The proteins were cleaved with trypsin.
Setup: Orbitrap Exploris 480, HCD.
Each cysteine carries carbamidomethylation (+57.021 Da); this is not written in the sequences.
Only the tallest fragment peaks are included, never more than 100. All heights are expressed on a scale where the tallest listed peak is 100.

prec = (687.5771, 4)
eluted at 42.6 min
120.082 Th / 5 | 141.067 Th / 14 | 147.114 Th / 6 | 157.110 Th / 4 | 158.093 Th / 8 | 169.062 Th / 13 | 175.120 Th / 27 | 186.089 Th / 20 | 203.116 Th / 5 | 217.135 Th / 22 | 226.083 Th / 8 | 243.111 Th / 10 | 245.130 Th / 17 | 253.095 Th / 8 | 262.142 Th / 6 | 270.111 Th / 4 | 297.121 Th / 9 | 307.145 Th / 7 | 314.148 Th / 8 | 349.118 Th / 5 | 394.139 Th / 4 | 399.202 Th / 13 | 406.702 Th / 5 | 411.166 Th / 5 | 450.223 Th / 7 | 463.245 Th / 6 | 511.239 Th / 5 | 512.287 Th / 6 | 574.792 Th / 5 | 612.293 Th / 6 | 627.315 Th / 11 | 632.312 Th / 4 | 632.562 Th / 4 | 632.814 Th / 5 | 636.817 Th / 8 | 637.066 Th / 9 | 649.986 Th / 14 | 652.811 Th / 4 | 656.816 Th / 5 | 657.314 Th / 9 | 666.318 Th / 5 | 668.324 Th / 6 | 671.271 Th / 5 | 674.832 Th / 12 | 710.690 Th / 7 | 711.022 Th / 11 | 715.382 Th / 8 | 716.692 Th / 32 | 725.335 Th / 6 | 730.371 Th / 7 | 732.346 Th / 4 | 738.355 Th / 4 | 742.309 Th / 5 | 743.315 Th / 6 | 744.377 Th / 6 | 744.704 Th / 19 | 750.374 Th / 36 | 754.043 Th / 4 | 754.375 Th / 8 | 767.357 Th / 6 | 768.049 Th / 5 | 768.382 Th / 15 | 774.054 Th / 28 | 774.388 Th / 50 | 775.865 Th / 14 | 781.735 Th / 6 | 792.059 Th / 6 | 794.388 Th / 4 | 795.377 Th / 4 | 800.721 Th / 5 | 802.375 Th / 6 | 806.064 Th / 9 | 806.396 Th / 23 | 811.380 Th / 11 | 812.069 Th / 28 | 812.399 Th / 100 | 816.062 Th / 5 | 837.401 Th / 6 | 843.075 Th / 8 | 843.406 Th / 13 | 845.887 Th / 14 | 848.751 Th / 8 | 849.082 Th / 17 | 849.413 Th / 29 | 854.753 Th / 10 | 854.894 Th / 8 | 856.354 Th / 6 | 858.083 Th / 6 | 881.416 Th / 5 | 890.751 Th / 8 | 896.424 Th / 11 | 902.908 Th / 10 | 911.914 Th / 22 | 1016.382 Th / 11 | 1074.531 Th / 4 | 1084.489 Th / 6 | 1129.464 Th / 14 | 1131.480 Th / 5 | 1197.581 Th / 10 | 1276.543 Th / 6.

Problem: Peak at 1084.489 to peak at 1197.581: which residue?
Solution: Between the peaks lies a gap of 113.092, matching leucine or isoleucine (L/I), for which the residue mass is 113.084.

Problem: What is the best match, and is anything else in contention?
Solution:
- ASEFGHNVGNAIHDTASNIGQDLHDK	99%

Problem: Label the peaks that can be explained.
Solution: 120.08 -> F immonium | 141.07 -> b2-H2O | 147.11 -> y1 | 243.11 -> internal GNA | 262.14 -> y2 | 270.11 -> b3-H2O | 399.20 -> y3 | 406.70 -> y7++ | 463.25 -> y8++ | 512.29 -> y4 | 627.32 -> y5 | 725.34 -> b14++ | 738.36 -> y6-NH3 | 743.32 -> b7 | 767.36 -> y14-NH3++ | 775.87 -> b15++ | 794.39 -> y7-H2O | 795.38 -> y7-NH3 | 802.38 -> b16-H2O++ | 811.38 -> b16++ | 812.40 -> y7 | 845.89 -> b17-H2O++ | 854.89 -> b17++ | 902.91 -> b18-H2O++ | 911.91 -> b18++ | 1084.49 -> b11 | 1197.58 -> b12

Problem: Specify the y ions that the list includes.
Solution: y1, y2, y3, y4, y5, y7 and y8.